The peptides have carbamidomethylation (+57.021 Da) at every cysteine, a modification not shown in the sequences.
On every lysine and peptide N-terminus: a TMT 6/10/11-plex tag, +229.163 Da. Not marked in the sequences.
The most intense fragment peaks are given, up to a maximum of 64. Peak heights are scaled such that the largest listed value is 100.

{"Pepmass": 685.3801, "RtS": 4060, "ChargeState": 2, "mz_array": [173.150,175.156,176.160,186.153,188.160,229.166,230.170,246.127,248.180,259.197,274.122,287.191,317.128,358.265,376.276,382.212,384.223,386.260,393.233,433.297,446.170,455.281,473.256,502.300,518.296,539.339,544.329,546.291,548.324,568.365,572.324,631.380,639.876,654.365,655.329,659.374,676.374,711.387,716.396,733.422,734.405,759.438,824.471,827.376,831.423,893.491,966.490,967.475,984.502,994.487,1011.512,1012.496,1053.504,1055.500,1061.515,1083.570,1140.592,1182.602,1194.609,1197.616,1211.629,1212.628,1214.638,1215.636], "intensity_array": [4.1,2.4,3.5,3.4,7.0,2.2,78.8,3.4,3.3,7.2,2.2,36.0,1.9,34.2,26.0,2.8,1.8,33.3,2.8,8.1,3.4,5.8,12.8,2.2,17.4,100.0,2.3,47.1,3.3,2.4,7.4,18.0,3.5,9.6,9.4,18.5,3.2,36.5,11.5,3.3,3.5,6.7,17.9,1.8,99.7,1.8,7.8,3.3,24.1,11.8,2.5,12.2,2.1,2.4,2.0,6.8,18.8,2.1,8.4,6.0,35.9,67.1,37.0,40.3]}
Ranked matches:
1) GVCLGDYK: almost certain
Mass error: -1.5 ppm | Intensity explained: 66% | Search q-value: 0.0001
Identified fragments: 230.170 = intact tag | 246.127 = CL-CO internal | 259.197 = a1 | 274.122 = CL internal | 287.191 = b1 | 358.265 = a2 | 376.276 = y1 | 386.260 = b2 | 446.170 = CLGD internal | 518.296 = a3 | 539.339 = y2 | 546.291 = b3 | 631.380 = a4 | 654.365 = y3 | 659.374 = b4 | 676.374 = precursor-H2O++ | 711.387 = y4 | 716.396 = b5 | 824.471 = y5 | 831.423 = b6 | 966.490 = y6-H2O | 967.475 = y6-NH3 | 984.502 = y6 | 994.487 = b7 | 1083.570 = y7

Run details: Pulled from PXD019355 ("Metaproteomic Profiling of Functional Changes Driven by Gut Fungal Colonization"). The specimen is from Mus musculus. Conditions of this sample: material: jejunal tissue. The digestion used trypsin. Instrument used: Orbitrap Fusion Lumos. Fragmentation used: HCD.